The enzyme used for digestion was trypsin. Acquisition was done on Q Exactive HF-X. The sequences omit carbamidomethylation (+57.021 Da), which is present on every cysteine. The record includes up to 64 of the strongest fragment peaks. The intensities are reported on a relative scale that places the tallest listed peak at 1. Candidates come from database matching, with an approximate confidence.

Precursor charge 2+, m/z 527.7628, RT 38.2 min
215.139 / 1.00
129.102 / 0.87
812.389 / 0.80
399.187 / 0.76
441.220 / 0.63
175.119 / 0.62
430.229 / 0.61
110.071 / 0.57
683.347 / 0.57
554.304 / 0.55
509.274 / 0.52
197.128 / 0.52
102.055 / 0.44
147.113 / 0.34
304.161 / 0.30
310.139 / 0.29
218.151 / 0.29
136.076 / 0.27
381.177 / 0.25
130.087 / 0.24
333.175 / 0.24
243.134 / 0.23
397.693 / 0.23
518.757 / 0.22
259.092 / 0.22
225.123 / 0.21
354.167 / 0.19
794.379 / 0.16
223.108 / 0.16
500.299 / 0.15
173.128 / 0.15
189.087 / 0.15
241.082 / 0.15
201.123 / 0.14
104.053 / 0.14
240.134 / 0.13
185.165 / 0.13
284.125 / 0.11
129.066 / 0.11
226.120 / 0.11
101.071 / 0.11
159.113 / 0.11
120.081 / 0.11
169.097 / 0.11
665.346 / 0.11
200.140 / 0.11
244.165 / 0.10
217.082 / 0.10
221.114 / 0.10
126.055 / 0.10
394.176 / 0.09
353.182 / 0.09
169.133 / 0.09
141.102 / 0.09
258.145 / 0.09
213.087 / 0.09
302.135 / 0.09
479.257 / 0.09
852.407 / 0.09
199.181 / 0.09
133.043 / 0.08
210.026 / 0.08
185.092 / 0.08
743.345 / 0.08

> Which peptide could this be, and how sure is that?
ELEELHER
Match confidence: 0.99

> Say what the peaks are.
102.055 → a1
110.071 → Imm-H
175.119 → y1
215.139 → a2
225.123 → b2-H2O
241.082 → internal-EE-H2O
243.134 → b2
259.092 → internal-EE
304.161 → y2
333.175 → y5-H2O^2
354.167 → b3-H2O
397.693 → y6-H2O^2
441.220 → y3
518.757 → prec-H2O^2
554.304 → y4
683.347 → y5
794.379 → y6-H2O
812.389 → y6

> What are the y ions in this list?
y1, y2, y3, y4, y5 and y6.

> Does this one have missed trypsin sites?
None.